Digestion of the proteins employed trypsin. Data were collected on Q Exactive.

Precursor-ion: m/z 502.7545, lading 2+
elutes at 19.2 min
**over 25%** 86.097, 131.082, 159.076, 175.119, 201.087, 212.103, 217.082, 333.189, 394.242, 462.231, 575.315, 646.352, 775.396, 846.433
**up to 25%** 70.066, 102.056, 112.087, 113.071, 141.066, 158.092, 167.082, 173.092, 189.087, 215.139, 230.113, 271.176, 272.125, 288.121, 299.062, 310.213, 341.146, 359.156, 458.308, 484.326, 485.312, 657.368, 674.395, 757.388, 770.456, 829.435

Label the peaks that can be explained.
- y1 +R, 175.12
- y3 +SA, 333.19
- y4 +E, 462.23
- y5 +L, 575.32
- y6 +A, 646.35
- y7 +E, 775.40
- y8 +A, 846.43
- b2 +AS, 159.08
- b3 +A, 230.11
- b4 +E, 359.16
- y1-NH3, 158.09
- y7-H2O, 757.39
- b2-H2O, 141.07
- b3-H2O, 212.10
- b4-H2O, 341.15
- a2, 131.08
- internal-AE-CO, 173.09
- internal-ES-CO, 189.09
- internal-AE, 201.09
- internal-ES, 217.08
- internal-AEA, 272.13
- internal-SAE, 288.12
- Imm-L/I, 86.10
- Imm-E, 102.06
- Imm-R-NH3, 112.09

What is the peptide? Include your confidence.
ASAEALESAR
ID confidence: high, 99%

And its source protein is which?
Ribosome-binding factor A (rbfA, Q0RDS6), residues 63 to 72.

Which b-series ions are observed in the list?
b2, b3 and b4.